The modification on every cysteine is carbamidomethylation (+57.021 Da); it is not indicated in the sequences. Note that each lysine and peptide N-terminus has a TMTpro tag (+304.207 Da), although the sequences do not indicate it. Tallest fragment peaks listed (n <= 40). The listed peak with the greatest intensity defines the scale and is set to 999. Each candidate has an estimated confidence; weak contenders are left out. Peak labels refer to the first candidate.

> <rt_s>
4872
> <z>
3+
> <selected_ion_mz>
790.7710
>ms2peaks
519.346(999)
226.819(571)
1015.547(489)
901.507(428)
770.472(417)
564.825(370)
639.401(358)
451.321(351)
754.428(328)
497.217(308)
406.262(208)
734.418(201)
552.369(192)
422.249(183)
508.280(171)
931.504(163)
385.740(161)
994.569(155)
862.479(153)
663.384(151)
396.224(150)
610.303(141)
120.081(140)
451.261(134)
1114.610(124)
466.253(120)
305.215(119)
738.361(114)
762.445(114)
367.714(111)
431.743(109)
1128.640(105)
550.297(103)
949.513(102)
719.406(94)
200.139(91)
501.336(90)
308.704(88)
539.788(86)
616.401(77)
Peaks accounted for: imm. F = 120.081; tag ion = 305.215; b1 = 406.262; y1 = 451.321; int. PPGMN = 497.217; b2-H2O = 501.336; b2 = 519.346; y2 = 552.369; int. PPGMNL = 610.303; b3 = 616.401; y3 = 639.401; y4 = 754.428; b5 = 770.472; b6 = 901.507; y7 = 1114.610; b8 = 1128.640
Matches:
#1 TLPPGMNLQVNFDSTK (confident)
Mods: only the fixed ones; Molecular formula: C93[13C]14H174N22[15N]4O31S; Calculated mass: 2369.2910 Da; Precursor error: +0.1 ppm; Share of listed intensity explained: 51%; Backbone bonds with an ion: 11 of 15; Species: Bdellovibrio bacteriovorus; Precursor neutral mass: 2369.291 Da; Order taken from the database: P4-G5, N7-L8, V10-F12

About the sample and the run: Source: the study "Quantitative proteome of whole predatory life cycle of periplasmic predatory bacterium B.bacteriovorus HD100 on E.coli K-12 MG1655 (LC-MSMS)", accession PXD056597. The sample comes from Bdellovibrio bacteriovorus HD100. Conditions of this sample: strain: HD100 and K-12 MG1655; material: cell pellet; genotype: wild type; medium: Ca/HEPES buffer. Digestion: trypsin. Analysis was carried out on Orbitrap Fusion Lumos.